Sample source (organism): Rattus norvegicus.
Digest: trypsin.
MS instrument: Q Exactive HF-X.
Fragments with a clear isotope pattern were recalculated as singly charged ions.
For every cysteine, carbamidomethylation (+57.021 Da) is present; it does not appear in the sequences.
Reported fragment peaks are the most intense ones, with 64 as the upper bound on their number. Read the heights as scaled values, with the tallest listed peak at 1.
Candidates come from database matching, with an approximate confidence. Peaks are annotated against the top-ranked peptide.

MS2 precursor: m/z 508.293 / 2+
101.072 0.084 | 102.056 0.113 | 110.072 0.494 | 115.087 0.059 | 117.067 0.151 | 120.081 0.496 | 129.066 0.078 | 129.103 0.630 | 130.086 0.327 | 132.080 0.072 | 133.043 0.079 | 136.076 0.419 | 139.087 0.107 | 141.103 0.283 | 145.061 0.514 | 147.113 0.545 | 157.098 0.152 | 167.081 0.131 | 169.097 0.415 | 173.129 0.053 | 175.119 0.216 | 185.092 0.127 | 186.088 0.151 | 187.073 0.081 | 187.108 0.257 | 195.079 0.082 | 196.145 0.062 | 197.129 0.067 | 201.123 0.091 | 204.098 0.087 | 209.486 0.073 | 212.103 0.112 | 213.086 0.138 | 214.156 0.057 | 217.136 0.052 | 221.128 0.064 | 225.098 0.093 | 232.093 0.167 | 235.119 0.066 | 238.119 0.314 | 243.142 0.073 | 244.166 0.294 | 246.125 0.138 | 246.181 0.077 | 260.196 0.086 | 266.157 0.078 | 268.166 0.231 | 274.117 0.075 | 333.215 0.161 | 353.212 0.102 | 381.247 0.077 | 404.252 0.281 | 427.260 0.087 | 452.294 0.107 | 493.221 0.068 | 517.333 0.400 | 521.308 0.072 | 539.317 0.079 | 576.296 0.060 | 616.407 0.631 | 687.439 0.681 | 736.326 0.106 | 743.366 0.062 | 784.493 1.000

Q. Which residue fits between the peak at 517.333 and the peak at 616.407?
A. The gap comes to 99.074. The residue that fits is valine (V), residue mass 99.068.

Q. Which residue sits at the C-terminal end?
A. Lysine, symbol K.

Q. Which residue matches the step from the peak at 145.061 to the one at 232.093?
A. Peak-to-peak difference 87.032; matches serine (S), residue mass 87.032.

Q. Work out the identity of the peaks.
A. a2 at 117.067; y1-18 at 129.103; y1-17 at 130.086; internal PA-28 at 141.103; b2 at 145.061; y1 at 147.113; internal SP-28 at 157.098; internal SP-18 at 167.081; internal PA at 169.097; internal SP at 185.092; internal SV at 187.108; a3 at 204.098; b3 at 232.093; y2 at 246.181; internal PAV at 268.166; y3 at 333.215; internal PAVL at 381.247; y4 at 404.252; y9-18^2+ at 427.260; y5 at 517.333; internal PAVLAS at 539.317; y6 at 616.407; y7 at 687.439; y8 at 784.493

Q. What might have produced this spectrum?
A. SGSPAVLASVK
Est. probability: 99%
Not ruled out: none in contention

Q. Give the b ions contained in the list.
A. b2 and b3.

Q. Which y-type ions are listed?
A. y1, y2, y3, y4, y5, y6, y7 and y8.

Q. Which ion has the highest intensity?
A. m/z 784.493: y8, the last 8 residues (PAVLASVK), charge 1+.